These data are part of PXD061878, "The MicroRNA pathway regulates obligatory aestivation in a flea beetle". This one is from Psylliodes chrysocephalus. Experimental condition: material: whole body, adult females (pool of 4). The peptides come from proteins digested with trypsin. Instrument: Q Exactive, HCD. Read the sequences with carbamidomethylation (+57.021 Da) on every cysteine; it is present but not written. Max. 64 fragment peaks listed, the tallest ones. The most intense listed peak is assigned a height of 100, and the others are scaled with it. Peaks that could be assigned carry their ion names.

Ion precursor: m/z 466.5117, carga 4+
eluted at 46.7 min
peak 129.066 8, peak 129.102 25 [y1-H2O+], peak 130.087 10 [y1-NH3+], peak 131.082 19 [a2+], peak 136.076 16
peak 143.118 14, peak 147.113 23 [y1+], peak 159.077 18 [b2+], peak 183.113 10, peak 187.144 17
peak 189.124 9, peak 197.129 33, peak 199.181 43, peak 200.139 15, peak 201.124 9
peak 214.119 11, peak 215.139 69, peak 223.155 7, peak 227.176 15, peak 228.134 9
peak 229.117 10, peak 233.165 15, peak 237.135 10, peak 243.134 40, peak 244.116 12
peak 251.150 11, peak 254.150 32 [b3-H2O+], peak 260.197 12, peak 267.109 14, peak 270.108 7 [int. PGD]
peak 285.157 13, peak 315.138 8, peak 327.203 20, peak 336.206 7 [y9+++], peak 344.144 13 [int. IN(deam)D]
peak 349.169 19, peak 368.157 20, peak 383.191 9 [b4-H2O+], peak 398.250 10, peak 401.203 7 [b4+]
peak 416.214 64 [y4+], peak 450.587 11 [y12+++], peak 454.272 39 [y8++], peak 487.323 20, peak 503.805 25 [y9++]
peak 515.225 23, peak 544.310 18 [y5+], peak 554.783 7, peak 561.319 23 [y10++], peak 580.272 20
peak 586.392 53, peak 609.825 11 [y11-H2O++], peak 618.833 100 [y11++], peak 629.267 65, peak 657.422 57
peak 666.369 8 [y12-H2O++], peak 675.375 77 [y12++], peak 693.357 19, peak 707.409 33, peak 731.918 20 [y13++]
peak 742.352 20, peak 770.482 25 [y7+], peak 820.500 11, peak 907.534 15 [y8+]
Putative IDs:
1. GTIEIIN(deam)DVHILKPGDK: near certain
Error: +1.5 ppm
Backbone bonds with an ion: 11 of 16
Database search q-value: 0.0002
Taxon: Psylliodes chrysocephalus
Residues the ladder does not order: G1-T2, I3-E4, P14-D16